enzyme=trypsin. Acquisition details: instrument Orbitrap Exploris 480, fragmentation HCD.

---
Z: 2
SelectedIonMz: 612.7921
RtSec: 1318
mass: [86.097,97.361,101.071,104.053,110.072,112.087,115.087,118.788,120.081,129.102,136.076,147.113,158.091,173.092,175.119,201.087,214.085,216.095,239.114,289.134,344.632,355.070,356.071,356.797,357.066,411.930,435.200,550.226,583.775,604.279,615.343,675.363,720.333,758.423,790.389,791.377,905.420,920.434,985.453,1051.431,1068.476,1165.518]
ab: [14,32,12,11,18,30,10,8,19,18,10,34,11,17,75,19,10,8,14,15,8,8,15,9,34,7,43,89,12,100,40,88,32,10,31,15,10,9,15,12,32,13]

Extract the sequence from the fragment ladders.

The precursor ion (m/z 612.7921, charge 2+) has a neutral mass of 1223.570 Da.

We read the y series from the C-terminus, starting from water plus a proton (19.018):
y1 175.119: +156.101 = R
y(n) 675.363: +500.244 = an unresolved gap
y(n) 790.389: +115.026 = D
y(n) 905.420: +115.031 = D
y(n) 1068.476: +163.056 = Y
Beyond the last y ion, up to the whole peptide (MH+): 156.10 = R

b ladder, read from the N-terminal end, beginning with a proton (1.007):
b(n) 435.200: +434.193 = an unresolved gap
b(n) 550.226: +115.026 = D
b(n) 720.333: +170.107 = perhaps A + V, or G + L/I (order unknown)
b(n) 791.377: +71.044 = A
The whole peptide (MH+ - H2O) lies 415.19 above the last b ion, matching an unresolved gap

From b 791.377, y 175.119 and the neutral mass: 259.09 = perhaps M + Q (order unknown)

The steps fix RYDD[gap 170.107]A[gap 259.09]R, where a mass stands for residues that they leave open.

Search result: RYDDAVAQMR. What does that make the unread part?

170.107 = AV (calculated 170.106)
259.09 = QM (calculated 259.099)
Its calculated mass is 1223.572 Da, and the precursor gives 1223.570.

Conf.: 0.99
Marked peaks: {"101.071": "imm Q", "104.053": "imm M", "112.087": "imm R-NH3", "136.076": "imm Y", "158.091": "y1-NH3", "175.119": "y1", "289.134": "y2-NH3", "435.200": "b3", "550.226": "b4", "604.279": "precursor-NH3^2+", "675.363": "y6", "720.333": "b6", "790.389": "y7", "791.377": "b7", "905.420": "y8", "1068.476": "y9"}